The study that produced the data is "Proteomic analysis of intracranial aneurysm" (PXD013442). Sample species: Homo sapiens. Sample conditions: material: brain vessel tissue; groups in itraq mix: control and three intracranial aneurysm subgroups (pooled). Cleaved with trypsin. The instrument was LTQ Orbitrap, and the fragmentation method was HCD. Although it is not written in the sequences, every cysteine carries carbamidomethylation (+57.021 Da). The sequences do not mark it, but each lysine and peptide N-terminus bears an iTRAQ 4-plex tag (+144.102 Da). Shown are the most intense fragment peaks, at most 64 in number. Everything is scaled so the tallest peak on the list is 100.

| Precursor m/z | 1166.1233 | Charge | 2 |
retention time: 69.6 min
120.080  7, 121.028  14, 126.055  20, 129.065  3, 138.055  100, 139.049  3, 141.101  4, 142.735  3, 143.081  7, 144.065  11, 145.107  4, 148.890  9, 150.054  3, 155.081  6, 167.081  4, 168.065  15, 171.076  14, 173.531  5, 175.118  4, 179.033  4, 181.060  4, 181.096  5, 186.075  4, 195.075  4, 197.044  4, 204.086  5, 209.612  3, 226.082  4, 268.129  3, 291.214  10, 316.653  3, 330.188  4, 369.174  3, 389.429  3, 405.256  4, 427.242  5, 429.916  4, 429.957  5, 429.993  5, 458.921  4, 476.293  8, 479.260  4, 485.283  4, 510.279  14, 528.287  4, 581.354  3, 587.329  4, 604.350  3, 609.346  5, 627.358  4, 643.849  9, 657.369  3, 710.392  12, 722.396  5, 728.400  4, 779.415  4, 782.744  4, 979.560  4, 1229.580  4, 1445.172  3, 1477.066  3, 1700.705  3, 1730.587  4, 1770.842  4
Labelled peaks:
291.214 → y1
405.256 → y2
476.293 → y3
604.350 → y4
330.188 → b2
427.242 → b3
528.287 → b4
627.358 → b5
728.400 → b6
587.329 → y4-NH3
510.279 → b4-H2O
609.346 → b5-H2O
710.392 → b6-H2O
120.080 → F immonium
145.107 → whole tag
Best candidate: ANPTVTLFPPSSEELQANK (0.99)
PTMs: only the fixed ones
Elemental formula: C98[13C]6H167N25[15N]2O33
Calculated mass: 2330.2362 Da
Error: -1.8 ppm
Bonds covered: 9 of 18
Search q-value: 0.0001
Neutral mass: 2330.232 Da
Residues the ladder does not order: A1-N2, L7-L15